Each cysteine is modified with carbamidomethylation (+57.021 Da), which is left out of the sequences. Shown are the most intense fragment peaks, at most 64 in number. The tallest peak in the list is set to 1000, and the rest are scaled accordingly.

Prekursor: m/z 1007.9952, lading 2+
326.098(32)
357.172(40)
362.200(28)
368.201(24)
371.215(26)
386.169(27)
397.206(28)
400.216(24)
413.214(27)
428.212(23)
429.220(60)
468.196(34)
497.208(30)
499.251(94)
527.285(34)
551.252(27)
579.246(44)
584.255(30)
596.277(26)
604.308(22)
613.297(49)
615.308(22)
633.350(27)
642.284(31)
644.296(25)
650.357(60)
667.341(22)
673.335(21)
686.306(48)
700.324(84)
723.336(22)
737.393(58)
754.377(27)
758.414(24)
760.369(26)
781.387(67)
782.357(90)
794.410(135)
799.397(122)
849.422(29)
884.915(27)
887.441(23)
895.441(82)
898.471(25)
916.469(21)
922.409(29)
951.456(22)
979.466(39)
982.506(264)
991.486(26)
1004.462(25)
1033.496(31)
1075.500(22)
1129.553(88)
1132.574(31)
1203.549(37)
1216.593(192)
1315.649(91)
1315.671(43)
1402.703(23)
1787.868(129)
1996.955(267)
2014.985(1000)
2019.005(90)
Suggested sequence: LDQAANSVSFSTGSFNTLR, 0.99
PTMs: none
Monoisotopic mass: 2013.9756 Da
Intensity explained: 61%
Bonds covered: 12 of 18
Residues whose order the peaks leave open: D2-Q3, S11-T12, F15-R19
Peak labels:
m/z 357.172: b3
m/z 386.169: DQAA internal
m/z 400.216: a4
m/z 428.212: b4
m/z 499.251: b5
m/z 596.277: b6-NH3
m/z 613.297: b6
m/z 650.357: y5
m/z 700.324: b7
m/z 737.393: y6
m/z 781.387: b8-H2O
m/z 782.357: b8-NH3
m/z 794.410: y7
m/z 799.397: b8
m/z 951.456: y18^2
m/z 982.506: y9
m/z 1033.496: b10
m/z 1129.553: y10
m/z 1203.549: b12-H2O
m/z 1216.593: y11
m/z 1315.671: y12
m/z 1402.703: y13
m/z 2014.985: precursor

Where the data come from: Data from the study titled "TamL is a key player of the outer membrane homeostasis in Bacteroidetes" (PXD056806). Sample from Flavobacterium johnsoniae. Sample details: medium: CYE medium. Peptides were generated by digestion with trypsin. Spectra from timsTOF Pro.